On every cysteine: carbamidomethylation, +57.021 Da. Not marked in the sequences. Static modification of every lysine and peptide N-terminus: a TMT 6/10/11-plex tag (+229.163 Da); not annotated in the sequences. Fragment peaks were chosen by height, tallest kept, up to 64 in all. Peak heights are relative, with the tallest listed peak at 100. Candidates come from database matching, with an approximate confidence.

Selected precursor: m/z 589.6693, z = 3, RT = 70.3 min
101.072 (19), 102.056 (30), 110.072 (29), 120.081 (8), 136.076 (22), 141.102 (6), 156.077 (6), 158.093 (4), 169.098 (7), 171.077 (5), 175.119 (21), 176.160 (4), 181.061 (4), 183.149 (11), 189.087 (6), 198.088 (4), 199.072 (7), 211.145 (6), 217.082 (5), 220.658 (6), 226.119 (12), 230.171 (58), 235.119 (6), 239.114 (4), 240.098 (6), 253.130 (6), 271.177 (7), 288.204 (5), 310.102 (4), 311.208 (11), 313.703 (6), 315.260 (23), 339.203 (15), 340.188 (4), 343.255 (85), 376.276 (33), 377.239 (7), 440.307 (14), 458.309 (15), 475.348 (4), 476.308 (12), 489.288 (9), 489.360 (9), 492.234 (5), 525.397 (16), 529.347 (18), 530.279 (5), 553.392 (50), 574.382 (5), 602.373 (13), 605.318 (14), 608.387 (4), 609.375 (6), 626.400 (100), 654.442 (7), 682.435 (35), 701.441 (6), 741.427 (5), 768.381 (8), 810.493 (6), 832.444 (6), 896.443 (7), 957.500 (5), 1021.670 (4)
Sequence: LPLEQSEDPAGLIR
Certainty: 0.99
Modified residues: only the fixed ones | Chemical formula: C75[13C]4H132N19[15N]O25 | Intensity explained: 69% | Cleavages seen: 11 of 13 | Taxon: Mus musculus | Residues the ladder does not order: S6-E7, G11-L12
Fragment annotation:
175.12	y1 +R
288.20	y2 +I
458.31	y4 +GL
529.35	y5 +A
626.40	y6 +P
313.70	y6²⁺
741.43	y7 +D
957.50	y9 +SE
343.26	b1 +L
440.31	b2 +P
553.39	b3 +L
682.44	b4 +E
810.49	b5 +Q
158.09	y1-NH3
271.18	y2-NH3
609.38	y6-NH3
315.26	a1
525.40	a3
654.44	a4
141.10	int(PA-CO)
169.10	int(PA)
183.15	int(PL-CO)
189.09	int(SE-CO)
199.07	int(SE-H2O)
211.15	int(PL)
217.08	int(SE)
226.12	int(PAG)
339.20	int(PAGL)
340.19	int(PLE)
101.07	imm(Q)
102.06	imm(E)
230.17	tag ion

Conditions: Taxon: Mus musculus. Conditions of this sample: material: skeletal muscle. Proteolysis: trypsin. The peptides were measured on Q Exactive HF.